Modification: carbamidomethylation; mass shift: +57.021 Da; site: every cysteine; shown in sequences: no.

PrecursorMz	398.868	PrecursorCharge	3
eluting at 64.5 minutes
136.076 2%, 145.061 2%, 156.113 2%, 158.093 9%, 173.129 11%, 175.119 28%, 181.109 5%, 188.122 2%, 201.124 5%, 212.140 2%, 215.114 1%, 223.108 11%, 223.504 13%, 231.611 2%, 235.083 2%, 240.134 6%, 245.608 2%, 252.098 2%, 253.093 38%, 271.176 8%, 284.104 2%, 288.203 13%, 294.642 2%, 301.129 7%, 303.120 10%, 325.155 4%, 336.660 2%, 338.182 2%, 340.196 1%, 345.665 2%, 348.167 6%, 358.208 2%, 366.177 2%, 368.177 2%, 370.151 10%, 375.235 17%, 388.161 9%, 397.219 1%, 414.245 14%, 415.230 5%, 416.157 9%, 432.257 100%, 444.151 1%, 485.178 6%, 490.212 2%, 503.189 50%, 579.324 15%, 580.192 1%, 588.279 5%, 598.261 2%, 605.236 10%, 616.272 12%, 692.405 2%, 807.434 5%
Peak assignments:
y1 +R 175.12
y2 +I 288.20
y3 +S 375.24
y3^2 188.12
y4 +G 432.26
y5 +F 579.32
y6 +L 692.41
y7 +D 807.43
b3 +SYH 388.16
b4 +D 503.19
b4^2 252.10
b5 +L 616.27
y1-17 158.09
y2-17 271.18
y3-17 358.21
y4-18 414.25
y4-17 415.23
b3-18 370.15
b4-18 485.18
b5-18 598.26
a2 223.11
a5 588.28
internal GS 145.06
internal SI-28 173.13
internal SI 201.12
internal HD 253.09
internal YH 301.13
internal HDL 366.18
internal YHD 416.16
Imm-Y 136.08
Likeliest peptide: SYHDLFGSIR, probability 99%
Mods: none
Formula: C54H79N15O16
Calculated monoisotopic mass: 1193.5829 Da
Explained intensity: 83%
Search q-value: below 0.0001
Protein's organism: Cajanus cajan
Order not fixed by the main ion series: S1-H3

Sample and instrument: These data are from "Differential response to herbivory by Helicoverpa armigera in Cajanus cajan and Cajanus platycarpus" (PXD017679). The sample is from Cajanus cajan. The sample: material: leaf. Proteins were subjected to digestion with trypsin. The spectra were recorded on Q Exactive HF.